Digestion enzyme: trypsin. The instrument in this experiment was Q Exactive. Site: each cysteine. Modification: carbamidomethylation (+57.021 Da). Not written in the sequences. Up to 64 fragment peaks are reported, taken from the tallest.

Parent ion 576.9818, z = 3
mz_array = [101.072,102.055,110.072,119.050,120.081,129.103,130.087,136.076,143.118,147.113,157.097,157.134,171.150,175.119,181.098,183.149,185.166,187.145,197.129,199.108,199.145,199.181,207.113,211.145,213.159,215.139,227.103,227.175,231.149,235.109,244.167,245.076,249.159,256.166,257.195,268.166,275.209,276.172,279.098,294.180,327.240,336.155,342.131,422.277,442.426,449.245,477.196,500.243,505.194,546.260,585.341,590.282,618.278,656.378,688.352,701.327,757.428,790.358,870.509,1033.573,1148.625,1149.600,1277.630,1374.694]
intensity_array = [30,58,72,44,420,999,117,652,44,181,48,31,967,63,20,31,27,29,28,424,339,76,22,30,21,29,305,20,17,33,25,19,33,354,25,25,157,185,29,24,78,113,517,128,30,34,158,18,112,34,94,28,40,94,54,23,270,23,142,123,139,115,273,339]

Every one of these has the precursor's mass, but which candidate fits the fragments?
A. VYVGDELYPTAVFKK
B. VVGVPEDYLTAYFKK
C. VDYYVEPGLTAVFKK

VVGVPEDYLTAYFKK, candidate B.

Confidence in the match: secure, 99%
Identified fragments: 147.113 y1+; 275.209 y2+; 422.277 y3+; 585.341 y4+; 656.378 y5+; 757.428 y6+; 870.509 y7+; 1033.573 y8+; 1374.694 y11+; 199.145 b2+; 256.166 b3+; 129.103 y1-H2O+; 130.087 y1-NH3+; 257.195 y2-H2O+; 171.150 a2+; 157.097 internal VG; 187.145 internal LT-CO; 197.129 internal VP; 199.108 internal PE-CO; 207.113 internal AY-CO; 215.139 internal LT; 227.103 internal PE; 235.109 internal AY; 245.076 internal ED; 276.172 internal FK; 279.098 internal DY; 336.155 internal TAY; 342.131 internal PED; 505.194 internal PEDY; 618.278 internal PEDYL; 102.055 Imm-E; 120.081 Imm-F; 136.076 Imm-Y